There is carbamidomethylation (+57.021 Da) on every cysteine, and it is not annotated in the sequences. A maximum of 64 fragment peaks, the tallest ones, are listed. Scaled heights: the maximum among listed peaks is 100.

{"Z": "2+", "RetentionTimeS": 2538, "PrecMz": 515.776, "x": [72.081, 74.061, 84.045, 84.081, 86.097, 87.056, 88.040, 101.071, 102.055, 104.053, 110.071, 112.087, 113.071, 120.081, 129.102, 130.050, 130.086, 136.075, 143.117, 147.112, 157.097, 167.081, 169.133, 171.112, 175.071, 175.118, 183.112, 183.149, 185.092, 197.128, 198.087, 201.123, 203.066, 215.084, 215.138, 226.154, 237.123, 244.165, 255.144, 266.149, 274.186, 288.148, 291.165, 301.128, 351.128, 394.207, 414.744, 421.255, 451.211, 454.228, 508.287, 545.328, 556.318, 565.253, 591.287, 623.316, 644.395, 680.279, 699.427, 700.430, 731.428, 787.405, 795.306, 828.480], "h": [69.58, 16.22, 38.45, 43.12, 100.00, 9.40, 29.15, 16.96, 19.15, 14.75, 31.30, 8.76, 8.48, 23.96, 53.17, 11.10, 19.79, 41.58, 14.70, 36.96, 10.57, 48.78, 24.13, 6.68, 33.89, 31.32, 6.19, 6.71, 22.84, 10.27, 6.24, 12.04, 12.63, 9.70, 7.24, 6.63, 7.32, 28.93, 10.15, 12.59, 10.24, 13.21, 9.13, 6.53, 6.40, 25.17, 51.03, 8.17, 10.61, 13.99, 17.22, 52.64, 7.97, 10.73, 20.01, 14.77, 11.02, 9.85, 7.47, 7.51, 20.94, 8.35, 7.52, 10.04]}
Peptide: DSPSVPTSIK - confident
Chemical formula: C44H75N11O17; Cleavages seen: 5 of 9; Measured neutral mass: 1029.537 Da; Order not fixed by the main ion series: D1-S2, P6-I9
Fragment assignments: 147.112 y1 | 545.328 y5 | 644.395 y6 | 731.428 y7 | 828.480 y8 | 414.744 y8 2+ | 203.066 b2 | 129.102 y1-H2O | 130.086 y1-NH3 | 88.040 a1 | 175.071 a2 | 72.081 imm V | 74.061 imm T | 84.081 imm K-NH3 | 86.097 imm L/I

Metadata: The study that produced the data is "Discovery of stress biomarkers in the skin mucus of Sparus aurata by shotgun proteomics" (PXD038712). The sample derives from Sparus aurata. The sample: material: skin mucus; treatment: hypoxia. The digest was prepared with trypsin. These spectra were measured on Q Exactive.